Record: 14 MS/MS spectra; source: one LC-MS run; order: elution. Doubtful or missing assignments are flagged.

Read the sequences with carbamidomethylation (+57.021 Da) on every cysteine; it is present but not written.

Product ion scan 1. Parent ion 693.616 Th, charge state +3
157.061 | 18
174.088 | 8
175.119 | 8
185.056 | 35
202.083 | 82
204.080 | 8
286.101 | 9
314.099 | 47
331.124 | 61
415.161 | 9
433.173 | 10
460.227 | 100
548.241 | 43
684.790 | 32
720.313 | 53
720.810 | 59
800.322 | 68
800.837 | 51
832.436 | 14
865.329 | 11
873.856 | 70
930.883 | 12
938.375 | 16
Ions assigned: {"175.119": "y(1) +R", "460.227": "y(5)", "548.241": "y(10)^2", "684.790": "y(13)^2 +GTD", "720.313": "y(14)^2 +A", "800.322": "y(15)^2 +C", "873.856": "y(16)^2 +F", "938.375": "y(17)^2 +E", "202.083": "b(2) +SN", "331.124": "b(3) +E", "865.329": "y(8)-NH3", "185.056": "b(2)-NH3", "314.099": "b(3)-NH3", "174.088": "a(2)", "720.810": "y(14)^2 13C"}
Matches:
#1 SNEFCAGTDGRCFDGGNGR with an M+2 precursor, 0.90
Chemical formula: C81H121N29O32S2 | Monoisotopic mass: 2075.8174 Da | Bonds covered: 8 of 18 | Precursor neutral mass: 2077.826 Da (M+2 peak) | Order taken from the database: S1-N2, G7-D9, G10-D14, G15-G18

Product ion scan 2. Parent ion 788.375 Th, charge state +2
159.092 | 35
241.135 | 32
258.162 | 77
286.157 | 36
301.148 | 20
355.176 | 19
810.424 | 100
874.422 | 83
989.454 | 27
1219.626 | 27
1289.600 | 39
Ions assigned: {"874.422": "y(7)", "989.454": "y(8) +D", "1289.600": "y(11) +NSV", "286.157": "b(2) +WV", "810.424": "y(7)-CH4SO", "258.162": "a(2)", "159.092": "immonium W"}
Matches:
#1 WVNSVDPNNM(ox)LNR with an M+1 precursor, 0.80
Precursor neutral mass: 1574.735 Da (M+1 peak)

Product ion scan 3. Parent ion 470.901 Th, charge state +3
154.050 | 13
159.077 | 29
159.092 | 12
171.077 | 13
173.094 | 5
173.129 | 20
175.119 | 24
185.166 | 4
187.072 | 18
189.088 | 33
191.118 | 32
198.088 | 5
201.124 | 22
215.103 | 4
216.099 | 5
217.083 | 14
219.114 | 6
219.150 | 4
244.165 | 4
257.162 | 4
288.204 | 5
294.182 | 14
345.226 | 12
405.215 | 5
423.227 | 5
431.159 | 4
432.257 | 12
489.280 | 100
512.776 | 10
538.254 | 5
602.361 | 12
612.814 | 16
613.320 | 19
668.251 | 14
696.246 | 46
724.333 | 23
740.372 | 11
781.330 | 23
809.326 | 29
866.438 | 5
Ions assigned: {"175.119": "y(1) +R", "345.226": "y(3) +AV", "432.257": "y(4) +S", "489.280": "y(5) +G", "602.361": "y(6) +I", "512.776": "y(10)^2", "612.814": "y(12)^2 +AE", "187.072": "b(2) +GE", "696.246": "b(7)", "809.326": "b(8) +L", "257.162": "y(2)-NH3", "159.077": "a(2)", "668.251": "a(7)", "189.088": "int. ES-CO", "198.088": "int. GSA-H2O", "216.099": "int. GSA", "217.083": "int. ES", "613.320": "y(12)^2 13C"}
Matches:
#1 GEAESAELIGSAVR plus a sodium ion in place of a proton (+21.982 Da), site not determined, 0.90
Precursor neutral mass: 1409.681 Da

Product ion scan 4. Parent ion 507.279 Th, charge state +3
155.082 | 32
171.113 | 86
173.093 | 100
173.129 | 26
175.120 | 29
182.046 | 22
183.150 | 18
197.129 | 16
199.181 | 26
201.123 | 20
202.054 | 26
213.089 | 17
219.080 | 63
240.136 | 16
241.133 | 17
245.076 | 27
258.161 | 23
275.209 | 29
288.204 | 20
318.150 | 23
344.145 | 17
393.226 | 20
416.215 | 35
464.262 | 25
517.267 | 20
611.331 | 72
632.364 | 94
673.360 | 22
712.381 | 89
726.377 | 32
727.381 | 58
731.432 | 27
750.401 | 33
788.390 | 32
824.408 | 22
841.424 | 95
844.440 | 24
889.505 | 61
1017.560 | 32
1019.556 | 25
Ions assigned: {"275.209": "y(2) +KK", "632.364": "y(5) +DEL", "731.432": "y(6) +V", "889.505": "y(8) +GT", "1017.560": "y(10) +GA", "219.080": "b(2) +AM(ox)", "155.082": "b(2)-CH4SO", "318.150": "int. M(ox)GL", "344.145": "int. VDE"}
Matches:
#1 AM(ox)GLLGAGTVDELKK with an M+1 precursor, 0.90
Chemical formula: C65H115N17O22S | Monoisotopic mass: 1517.8123 Da | Bonds covered: 6 of 14 | Precursor neutral mass: 1518.815 Da (M+1 peak) | Order taken from the database: A1-M2, G3-L5, G6-A7, G8-T9, D11-L13

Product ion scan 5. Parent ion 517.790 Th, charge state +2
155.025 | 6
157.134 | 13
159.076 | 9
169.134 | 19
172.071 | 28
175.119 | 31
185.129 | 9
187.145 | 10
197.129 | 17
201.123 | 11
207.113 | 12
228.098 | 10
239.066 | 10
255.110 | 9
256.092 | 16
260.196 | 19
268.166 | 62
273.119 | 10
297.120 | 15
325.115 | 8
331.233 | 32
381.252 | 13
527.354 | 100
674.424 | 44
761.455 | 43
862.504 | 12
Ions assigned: {"260.196": "y(2) +LK", "331.233": "y(3) +A", "527.354": "y(5) +PV", "674.424": "y(6) +F", "761.455": "y(7) +S", "862.504": "y(8) +T", "172.071": "b(2) +NG", "273.119": "b(3) +T", "255.110": "b(3)-H2O", "256.092": "b(3)-NH3", "157.134": "int. AL-CO", "159.076": "int. GT", "169.134": "int. PV-CO", "185.129": "int. AL", "197.129": "int. PV", "268.166": "int. PVA", "381.252": "int. PVAL"}
Matches:
#1 NGTSFPVALK with an M+1 precursor, 0.99
Chemical formula: C47H76N12O14 | Monoisotopic mass: 1032.5604 Da | Bonds covered: 6 of 9 | Precursor neutral mass: 1033.565 Da (M+1 peak) | Order taken from the database: N1-G2, P6-V7, L9-K10

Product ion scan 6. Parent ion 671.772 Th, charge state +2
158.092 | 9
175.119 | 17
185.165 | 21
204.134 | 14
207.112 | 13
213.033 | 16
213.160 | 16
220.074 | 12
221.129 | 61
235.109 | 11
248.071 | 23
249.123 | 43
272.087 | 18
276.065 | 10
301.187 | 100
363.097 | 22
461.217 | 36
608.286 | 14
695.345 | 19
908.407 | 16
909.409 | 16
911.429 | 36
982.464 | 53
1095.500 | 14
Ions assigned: {"204.134": "y(2) +GK", "301.187": "y(3) +P", "461.217": "y(4) +C", "608.286": "y(5) +F", "908.407": "y(8) +GGW", "248.071": "b(2) +SC", "363.097": "b(3) +D", "220.074": "a(2)", "909.409": "y(8) 13C"}
Matches:
#1 SCDAGGWFCPGK with an M+1 precursor, 0.99
Chemical formula: C57H80N16O18S2 | Monoisotopic mass: 1340.5278 Da | Bonds covered: 7 of 11 | Precursor neutral mass: 1341.529 Da (M+1 peak) | Order taken from the database: S1-C2, G5-W7, G11-K12

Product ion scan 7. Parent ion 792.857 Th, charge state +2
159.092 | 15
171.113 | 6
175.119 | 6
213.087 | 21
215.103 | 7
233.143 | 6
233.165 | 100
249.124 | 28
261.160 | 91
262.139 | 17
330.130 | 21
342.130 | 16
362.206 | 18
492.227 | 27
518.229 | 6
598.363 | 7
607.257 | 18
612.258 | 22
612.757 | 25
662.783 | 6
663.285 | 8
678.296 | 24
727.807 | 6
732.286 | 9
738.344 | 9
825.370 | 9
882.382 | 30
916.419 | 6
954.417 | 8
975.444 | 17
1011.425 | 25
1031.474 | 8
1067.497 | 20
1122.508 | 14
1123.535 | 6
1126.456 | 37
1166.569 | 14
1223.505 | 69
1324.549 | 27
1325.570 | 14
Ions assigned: {"262.139": "y(2) +DK", "492.227": "y(4) +TE", "607.257": "y(5) +D", "678.296": "y(6) +A", "825.370": "y(7) +F", "882.382": "y(8) +G", "1011.425": "y(9) +E", "1126.456": "y(10) +D", "1223.505": "y(11) +P", "612.258": "y(11)^2", "1324.549": "y(12) +T", "662.783": "y(12)^2", "261.160": "b(2) +IF", "362.206": "b(3) +T", "727.807": "y(13)-NH3^2", "233.165": "a(2)", "213.087": "int. PD", "249.124": "int. FT", "342.130": "int. PDE", "612.757": "y(11)^2 13C", "663.285": "y(12)^2 13C"}
Matches:
#1 IFTPDEGFADTEDK, 0.99
Chemical formula: C70H101N15O27 | Monoisotopic mass: 1583.6991 Da | Bonds covered: 10 of 13 | Precursor neutral mass: 1583.699 Da | Cleavage: one end was not made by the enzyme | Order taken from the database: I1-F2, T11-E12, D13-K14

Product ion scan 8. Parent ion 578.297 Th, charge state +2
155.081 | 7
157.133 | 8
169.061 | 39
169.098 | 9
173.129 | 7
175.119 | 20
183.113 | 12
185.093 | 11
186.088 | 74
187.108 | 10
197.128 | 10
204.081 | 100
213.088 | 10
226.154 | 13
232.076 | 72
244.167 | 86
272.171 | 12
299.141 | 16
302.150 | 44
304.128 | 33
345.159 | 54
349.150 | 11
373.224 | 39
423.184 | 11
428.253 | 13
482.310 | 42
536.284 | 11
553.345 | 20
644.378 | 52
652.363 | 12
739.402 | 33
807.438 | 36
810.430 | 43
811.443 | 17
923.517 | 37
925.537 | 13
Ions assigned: {"652.363": "y(6)", "739.402": "y(7) +S", "810.430": "y(8) +A", "923.517": "y(9) +L", "232.076": "b(2) +CA", "345.159": "b(3) +L", "204.081": "a(2)"}
Matches:
#1 CALASALASYK with an M+1 precursor, 0.70
Precursor neutral mass: 1154.579 Da (M+1 peak)

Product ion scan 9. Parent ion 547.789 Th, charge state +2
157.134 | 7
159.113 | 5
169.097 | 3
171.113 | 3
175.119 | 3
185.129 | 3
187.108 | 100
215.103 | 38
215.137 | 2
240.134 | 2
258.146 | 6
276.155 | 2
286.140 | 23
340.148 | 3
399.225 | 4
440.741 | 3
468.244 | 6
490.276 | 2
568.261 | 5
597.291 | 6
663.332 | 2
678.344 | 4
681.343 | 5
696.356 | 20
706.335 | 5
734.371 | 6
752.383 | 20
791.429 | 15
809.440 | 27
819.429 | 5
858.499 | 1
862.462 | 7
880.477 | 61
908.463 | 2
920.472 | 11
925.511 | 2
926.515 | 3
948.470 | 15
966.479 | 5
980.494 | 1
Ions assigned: {"276.155": "y(2) +EK", "597.291": "y(5) +E(na)GL", "696.356": "y(6) +V", "809.440": "y(7) +L", "880.477": "y(8) +A", "440.741": "y(8)^2", "490.276": "y(9)^2 +V", "215.103": "b(2) +DV", "286.140": "b(3) +A", "399.225": "b(4) +L", "706.335": "b(7) +VE(na)G", "819.429": "b(8) +L", "948.470": "b(9) +E", "678.344": "y(6)-H2O", "791.429": "y(7)-H2O", "862.462": "y(8)-H2O", "187.108": "a(2)", "258.146": "a(3)", "920.472": "a(9)", "157.134": "int. AL-CO", "171.113": "int. VA", "185.129": "int. AL"}
Matches:
#1 DVALVEGLEK and a sodium ion in place of a proton (+21.982 Da), position not fixed by the fragments, 0.90
Precursor neutral mass: 1093.563 Da

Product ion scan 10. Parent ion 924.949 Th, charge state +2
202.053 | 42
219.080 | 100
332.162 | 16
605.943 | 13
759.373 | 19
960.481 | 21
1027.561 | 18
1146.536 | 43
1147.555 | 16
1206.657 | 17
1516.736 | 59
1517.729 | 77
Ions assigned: {"960.481": "y(9)", "1146.536": "y(11) +AD", "1516.736": "y(15)", "219.080": "b(2) +AM(ox)", "332.162": "b(3) +L", "1517.729": "y(15) 13C"}
Matches:
#1 AM(ox)LPSSVADGESWSGPIK with an M+1 precursor, 0.60
Precursor neutral mass: 1847.883 Da (M+1 peak)

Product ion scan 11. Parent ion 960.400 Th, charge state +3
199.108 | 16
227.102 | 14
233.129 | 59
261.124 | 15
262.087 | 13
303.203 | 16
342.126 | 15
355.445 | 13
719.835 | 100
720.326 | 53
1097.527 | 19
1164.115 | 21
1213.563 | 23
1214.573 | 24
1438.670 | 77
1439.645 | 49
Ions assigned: {"303.203": "y(3) +GVK", "1097.527": "y(10)", "1438.670": "y(13) +PED", "719.835": "y(13)^2", "262.087": "a(2)", "199.108": "int. PE-CO", "227.102": "int. PE", "233.129": "int. PY-CO", "261.124": "int. PY"}
Matches:
#1 CETNMNSEDVPYPEDGACTYIEGVK with an M+1 precursor, 0.55
Precursor neutral mass: 2878.178 Da (M+1 peak)

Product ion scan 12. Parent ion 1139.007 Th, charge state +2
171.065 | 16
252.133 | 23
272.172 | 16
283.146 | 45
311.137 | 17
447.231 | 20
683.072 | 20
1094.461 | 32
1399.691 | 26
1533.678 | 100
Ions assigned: {"447.231": "y(4)", "1094.461": "y(10)", "1533.678": "y(14)", "311.137": "b(2) +FY", "283.146": "a(2)"}
Matches:
#1 FYYPATPNLDFGPCADSQGR with an M+1 precursor, 0.60
Precursor neutral mass: 2275.999 Da (M+1 peak)

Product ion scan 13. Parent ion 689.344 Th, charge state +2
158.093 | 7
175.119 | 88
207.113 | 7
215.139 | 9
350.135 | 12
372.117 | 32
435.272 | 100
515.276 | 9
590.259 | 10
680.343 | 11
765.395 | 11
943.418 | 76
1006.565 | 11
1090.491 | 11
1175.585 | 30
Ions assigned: {"175.119": "y(1) +R", "435.272": "y(3) +FL", "1006.565": "y(8)", "372.117": "b(3) +FSD(na)", "943.418": "b(8)", "1090.491": "b(9) +F", "158.093": "y(1)-NH3", "207.113": "a(2)", "680.343": "p-H2O^2"}
Matches:
#1 FSDFVPIDFLR and a sodium ion in place of a proton (+21.982 Da), position not fixed by the fragments, 0.40
Precursor neutral mass: 1376.673 Da

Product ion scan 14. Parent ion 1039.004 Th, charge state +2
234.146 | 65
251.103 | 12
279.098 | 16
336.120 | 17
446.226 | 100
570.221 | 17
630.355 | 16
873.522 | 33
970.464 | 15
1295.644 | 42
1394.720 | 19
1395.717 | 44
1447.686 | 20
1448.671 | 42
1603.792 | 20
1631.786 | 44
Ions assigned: {"234.146": "y(2) +SK", "446.226": "y(4) +PD", "1295.644": "y(12)", "1394.720": "y(13) +V", "279.098": "b(2) +DY", "336.120": "b(3) +G", "570.221": "b(5) +YA", "1447.686": "b(13)", "1631.786": "b(15) +LA", "251.103": "a(2)"}
Matches:
#1 DYGYAIVNTLVTDLAPDSK plus a sodium ion in place of a proton (+21.982 Da), site not determined, 0.40
Precursor neutral mass: 2075.993 Da

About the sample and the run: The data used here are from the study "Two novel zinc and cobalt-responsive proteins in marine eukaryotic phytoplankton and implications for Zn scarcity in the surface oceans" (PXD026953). Recorded for this sample: organism: Thalassiosira pseudonana; strain: CCMP1335; material: whole cells; treatment: cobalt added (no zinc); time: log phase; medium: EDTA-buffered trace metal seawater medium. Proteins were proteolysed with trypsin. The instrument in this experiment was Q Exactive.